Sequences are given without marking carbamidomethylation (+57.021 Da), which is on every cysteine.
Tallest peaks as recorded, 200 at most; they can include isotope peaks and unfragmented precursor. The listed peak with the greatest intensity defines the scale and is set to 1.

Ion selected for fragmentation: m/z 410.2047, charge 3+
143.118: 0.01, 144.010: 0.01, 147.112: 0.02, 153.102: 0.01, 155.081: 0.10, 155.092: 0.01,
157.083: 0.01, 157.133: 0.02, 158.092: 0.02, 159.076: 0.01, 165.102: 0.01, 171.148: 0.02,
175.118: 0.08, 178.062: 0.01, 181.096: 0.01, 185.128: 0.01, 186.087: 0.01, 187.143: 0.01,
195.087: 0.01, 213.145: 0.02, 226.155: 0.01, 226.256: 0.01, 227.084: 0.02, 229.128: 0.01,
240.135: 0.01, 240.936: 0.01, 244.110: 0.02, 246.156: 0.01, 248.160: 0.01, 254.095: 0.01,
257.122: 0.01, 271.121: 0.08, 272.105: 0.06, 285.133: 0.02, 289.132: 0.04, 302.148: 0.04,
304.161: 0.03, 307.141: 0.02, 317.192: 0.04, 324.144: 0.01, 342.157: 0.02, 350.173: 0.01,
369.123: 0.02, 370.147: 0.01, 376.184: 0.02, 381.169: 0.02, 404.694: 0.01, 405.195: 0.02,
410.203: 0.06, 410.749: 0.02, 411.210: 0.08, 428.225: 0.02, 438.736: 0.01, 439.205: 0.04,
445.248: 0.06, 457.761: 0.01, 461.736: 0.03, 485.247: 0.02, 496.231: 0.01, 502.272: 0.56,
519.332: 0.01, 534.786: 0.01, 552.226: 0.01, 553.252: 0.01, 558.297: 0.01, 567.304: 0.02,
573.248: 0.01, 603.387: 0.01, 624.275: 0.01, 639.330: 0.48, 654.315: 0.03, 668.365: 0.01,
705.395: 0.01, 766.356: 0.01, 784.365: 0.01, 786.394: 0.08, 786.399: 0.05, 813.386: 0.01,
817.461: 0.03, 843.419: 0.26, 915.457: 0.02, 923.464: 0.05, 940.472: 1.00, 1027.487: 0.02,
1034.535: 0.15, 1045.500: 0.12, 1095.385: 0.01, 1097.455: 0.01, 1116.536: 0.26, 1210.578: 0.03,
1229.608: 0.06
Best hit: CKPGFHGQAAR - firm, 99%
Formula: C52H81N19O14S | Theoretical neutral mass: 1227.5931 Da | Error: -0.7 ppm | Matched intensity: 68% | Bond coverage: 10 of 10 | Measured neutral mass: 1227.592 Da | Termini: one end was not made by the enzyme | Order not shown by the fragments: none
Peak annotations: PG internal at 155.081; y1-NH3 at 158.092; y1 at 175.118; GQ internal at 186.087; HG internal at 195.087; KP internal at 226.155; y2-NH3 at 229.128; y2 at 246.156; GQA internal at 257.122; b2-H2O at 271.121; b2-NH3 at 272.105; FH internal at 285.133; b2 at 289.132; PGF internal at 302.148; y3 at 317.192; GFH internal at 342.157; precursor^3 at 410.203; y4-NH3 at 428.225; PGFH internal at 439.205; y4 at 445.248; y5-NH3 at 485.247; PGFHG internal at 496.231; y5 at 502.272; y10^2 at 534.786; b5-NH3 at 573.248; y6 at 639.330; y7 at 786.399; y8 at 843.419; y9 at 940.472

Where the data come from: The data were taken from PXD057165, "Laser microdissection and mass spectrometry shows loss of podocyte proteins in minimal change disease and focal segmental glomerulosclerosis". The sample was taken from Homo sapiens. The proteins had been digested by trypsin. What were the spectra measured on? Q Exactive.